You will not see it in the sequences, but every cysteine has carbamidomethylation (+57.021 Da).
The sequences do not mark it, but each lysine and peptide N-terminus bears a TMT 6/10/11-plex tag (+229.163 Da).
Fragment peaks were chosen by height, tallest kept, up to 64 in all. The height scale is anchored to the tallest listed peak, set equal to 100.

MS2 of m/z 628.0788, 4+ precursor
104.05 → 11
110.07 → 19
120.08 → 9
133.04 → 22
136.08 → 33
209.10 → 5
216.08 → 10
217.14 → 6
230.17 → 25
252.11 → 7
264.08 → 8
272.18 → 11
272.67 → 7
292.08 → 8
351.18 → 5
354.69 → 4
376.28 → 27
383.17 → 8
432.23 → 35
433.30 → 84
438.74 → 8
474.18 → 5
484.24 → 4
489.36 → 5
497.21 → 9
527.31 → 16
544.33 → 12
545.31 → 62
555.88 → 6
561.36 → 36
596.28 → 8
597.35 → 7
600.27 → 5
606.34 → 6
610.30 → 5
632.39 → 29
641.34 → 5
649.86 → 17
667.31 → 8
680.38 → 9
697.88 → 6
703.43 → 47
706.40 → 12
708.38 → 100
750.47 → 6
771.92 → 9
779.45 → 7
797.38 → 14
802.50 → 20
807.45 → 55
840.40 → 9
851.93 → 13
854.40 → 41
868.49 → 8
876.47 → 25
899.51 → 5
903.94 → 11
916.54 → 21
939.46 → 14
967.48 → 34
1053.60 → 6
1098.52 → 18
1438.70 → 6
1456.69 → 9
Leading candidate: SDIYVCMISSAHNVAAQGK - 99%
Calculated mass: 2508.2871 Da
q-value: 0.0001
From protein: Rab GDP dissociation inhibitor (GDI2, A0ABI7Y7N5)
Residues: 330-348
Species: Felis catus
Observed mass: 2508.286 Da
Residues the ladder does not order: S1-D2, S10-A11
Peaks accounted for: 708.38 [b4], 433.30 [y2], 545.31 [b3], 807.45 [b5], 703.43 [y5], 854.40 [b13++], 561.36 [y3], 432.23 [b2], 967.48 [b6], 136.08 [imm Y], 632.39 [y4], 376.28 [y1], 230.17 [tag ion], 133.04 [imm C(cam)], 916.54 [y7], 802.50 [y6], 110.07 [imm H], 1098.52 [b7], 649.86 [y11++], 527.31 [y8++], 939.46 [b15++], 797.38 [b12++], 851.93 [y14++], 544.33 [y3-NH3], 706.40 [y12++], 903.94 [b14++], 104.05 [imm M], 771.92 [y13++], 680.38 [a4], 1456.69 [b11], 383.17 [SSAH internal], 292.08 [CM internal], 264.08 [CM-CO internal], 252.11 [HN internal], 779.45 [a5], 272.67 [y3-NH3++], 606.34 [y10++], 697.88 [y12-NH3++], 1438.70 [b11-H2O], 1053.60 [y8], 209.10 [AH internal], 641.34 [y11-NH3++], 899.51 [y7-NH3], 351.18 [HNV internal]

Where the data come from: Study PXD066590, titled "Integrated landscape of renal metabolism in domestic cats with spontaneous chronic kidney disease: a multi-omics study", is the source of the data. Species: Felis catus. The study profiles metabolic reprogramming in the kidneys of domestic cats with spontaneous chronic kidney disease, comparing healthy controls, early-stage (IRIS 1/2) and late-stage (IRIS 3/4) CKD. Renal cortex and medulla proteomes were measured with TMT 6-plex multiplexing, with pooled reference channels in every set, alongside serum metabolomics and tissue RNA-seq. Experimental condition: material: kidney medulla. The digesting enzyme was trypsin. The instrument was Orbitrap Fusion Lumos.